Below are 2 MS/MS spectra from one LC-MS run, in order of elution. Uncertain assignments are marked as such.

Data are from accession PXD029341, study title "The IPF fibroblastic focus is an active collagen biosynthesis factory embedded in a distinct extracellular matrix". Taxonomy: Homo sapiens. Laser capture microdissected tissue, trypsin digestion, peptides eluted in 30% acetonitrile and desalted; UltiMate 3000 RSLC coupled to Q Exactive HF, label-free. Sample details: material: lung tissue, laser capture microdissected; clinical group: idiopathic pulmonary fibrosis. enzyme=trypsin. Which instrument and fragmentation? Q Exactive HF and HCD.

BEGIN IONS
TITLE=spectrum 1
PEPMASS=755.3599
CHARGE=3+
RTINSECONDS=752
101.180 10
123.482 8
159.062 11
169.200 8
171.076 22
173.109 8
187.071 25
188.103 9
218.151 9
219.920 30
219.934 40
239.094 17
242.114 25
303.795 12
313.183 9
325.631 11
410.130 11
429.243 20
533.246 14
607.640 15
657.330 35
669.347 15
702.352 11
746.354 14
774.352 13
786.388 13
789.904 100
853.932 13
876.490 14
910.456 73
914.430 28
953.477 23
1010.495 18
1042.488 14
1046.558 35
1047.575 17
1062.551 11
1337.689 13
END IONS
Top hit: GENGSP[+15.9949]GAP[+15.9949]GAPGHP[+15.9949]GPPGPVGPAGK
ID confidence: 40%
Other possibilities: something unlisted (60%)
Peak annotations:
int P[+15.9949]G: 171.076
b(2): 187.071
int P[+15.9949]GA: 242.114
y(7)++: 313.183
y(5): 429.243
int P[+15.9949]GAPGH: 533.246
y(15)++: 669.347
y(18)++: 789.904
y(20)++: 853.932
y(10): 876.490
y(21)++: 910.456
y(12): 1046.558
y(15): 1337.689

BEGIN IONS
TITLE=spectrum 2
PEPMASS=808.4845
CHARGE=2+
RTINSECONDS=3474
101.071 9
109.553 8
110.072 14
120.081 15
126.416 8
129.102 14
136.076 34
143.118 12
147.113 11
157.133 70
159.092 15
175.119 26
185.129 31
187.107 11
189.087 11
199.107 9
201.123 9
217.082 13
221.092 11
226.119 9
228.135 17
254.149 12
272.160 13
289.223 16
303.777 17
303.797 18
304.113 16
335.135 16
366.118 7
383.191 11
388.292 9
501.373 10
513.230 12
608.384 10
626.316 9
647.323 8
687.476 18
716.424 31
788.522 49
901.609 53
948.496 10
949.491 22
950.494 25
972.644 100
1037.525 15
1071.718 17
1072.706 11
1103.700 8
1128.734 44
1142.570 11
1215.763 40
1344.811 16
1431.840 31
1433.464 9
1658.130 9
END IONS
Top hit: AISESGVALTSVLVK[+14.0157]K
ID confidence: 90%
Other possibilities: -
Peak annotations:
y(1)-H2O: 129.102
y(1): 147.113
a(2): 157.133
b(2): 185.129
int SV: 187.107
int TS: 189.087
int IS: 201.123
int SE: 217.082
int GVA: 228.135
b(3)-H2O: 254.149
b(3): 272.160
y(2): 289.223
int SES: 304.113
b(4)-H2O: 383.191
y(3): 388.292
y(4): 501.373
y(12)++: 608.384
b(7)-H2O: 626.316
y(6): 687.476
y(14)++: 716.424
y(7): 788.522
y(8): 901.609
y(9): 972.644
y(10): 1071.718
y(11): 1128.734
y(12): 1215.763
y(13): 1344.811
y(14): 1431.840